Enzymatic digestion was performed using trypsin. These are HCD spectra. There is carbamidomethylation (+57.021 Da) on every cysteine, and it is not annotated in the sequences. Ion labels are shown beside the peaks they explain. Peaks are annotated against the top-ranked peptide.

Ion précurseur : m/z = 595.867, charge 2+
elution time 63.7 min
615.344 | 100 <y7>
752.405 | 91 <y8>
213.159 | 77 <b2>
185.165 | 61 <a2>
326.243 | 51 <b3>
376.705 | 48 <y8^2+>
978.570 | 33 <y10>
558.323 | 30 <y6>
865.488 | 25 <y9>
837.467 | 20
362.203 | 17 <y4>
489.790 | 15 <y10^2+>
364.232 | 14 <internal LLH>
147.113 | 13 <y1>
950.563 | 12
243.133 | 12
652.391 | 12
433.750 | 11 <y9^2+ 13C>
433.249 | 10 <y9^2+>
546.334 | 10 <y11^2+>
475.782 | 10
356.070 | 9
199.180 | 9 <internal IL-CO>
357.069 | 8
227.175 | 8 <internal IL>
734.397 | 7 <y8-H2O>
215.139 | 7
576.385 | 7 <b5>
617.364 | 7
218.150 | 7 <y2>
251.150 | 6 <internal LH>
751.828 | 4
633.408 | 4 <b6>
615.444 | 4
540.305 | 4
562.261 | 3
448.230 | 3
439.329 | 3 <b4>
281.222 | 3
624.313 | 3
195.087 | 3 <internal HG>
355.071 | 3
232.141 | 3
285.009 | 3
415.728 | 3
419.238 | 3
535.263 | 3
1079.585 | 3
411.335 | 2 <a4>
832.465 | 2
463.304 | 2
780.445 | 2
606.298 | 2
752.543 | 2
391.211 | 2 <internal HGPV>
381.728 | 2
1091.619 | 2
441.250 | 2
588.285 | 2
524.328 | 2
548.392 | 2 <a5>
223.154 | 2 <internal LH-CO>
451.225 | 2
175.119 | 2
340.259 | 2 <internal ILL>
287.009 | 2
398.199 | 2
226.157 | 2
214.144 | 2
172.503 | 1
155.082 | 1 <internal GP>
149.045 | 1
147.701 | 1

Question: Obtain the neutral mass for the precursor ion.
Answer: In daltons, 1189.719, from (m/z − 1.00728) × 2.

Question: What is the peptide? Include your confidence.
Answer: {"VILLHGPVGSAK": 0.99}
Apparently also in the isolation window: LELGQGAHIVR (2+, m/z 596.84): 175.119 y1; 243.133 b2; 524.328 y4; 652.391 y6; 780.445 y7; 837.467 y8